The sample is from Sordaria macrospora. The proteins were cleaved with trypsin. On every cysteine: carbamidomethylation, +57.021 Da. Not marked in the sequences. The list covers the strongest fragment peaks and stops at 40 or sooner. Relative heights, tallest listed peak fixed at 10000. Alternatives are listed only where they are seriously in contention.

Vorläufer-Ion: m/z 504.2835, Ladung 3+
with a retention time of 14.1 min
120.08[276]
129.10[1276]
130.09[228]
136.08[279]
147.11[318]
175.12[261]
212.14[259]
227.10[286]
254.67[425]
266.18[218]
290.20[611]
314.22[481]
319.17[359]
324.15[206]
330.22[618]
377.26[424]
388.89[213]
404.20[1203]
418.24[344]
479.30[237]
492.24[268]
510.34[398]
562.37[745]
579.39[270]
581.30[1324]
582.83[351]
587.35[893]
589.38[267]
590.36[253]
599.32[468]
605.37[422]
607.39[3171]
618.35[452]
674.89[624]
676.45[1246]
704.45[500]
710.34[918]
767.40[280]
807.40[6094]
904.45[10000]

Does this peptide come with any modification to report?
None.

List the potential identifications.
KGKPPVPPEYVGSR
Estimated confidence: near certain

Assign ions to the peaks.
Imm-Y (136.08) | y1 (175.12) | int. PE (227.10) | b5++ (254.67) | b3 (314.22) | y3 (319.17) | int. PPE (324.15) | y7++ (404.20) | y4 (418.24) | y5 (581.30) | b6-H2O (589.38) | b6-NH3 (590.36) | y11++ (599.32) | b6 (607.39) | a7 (676.45) | b7 (704.45) | y6 (710.34) | y7 (807.40) | y8 (904.45)

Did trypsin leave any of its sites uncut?
The missed-cleavage count is 1, with no cut after K1.

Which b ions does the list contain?
b3, b5, b6 and b7.

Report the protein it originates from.
Uncharacterized protein (SMACR_01291, A0A8S8ZZR1), residues 472 to 485.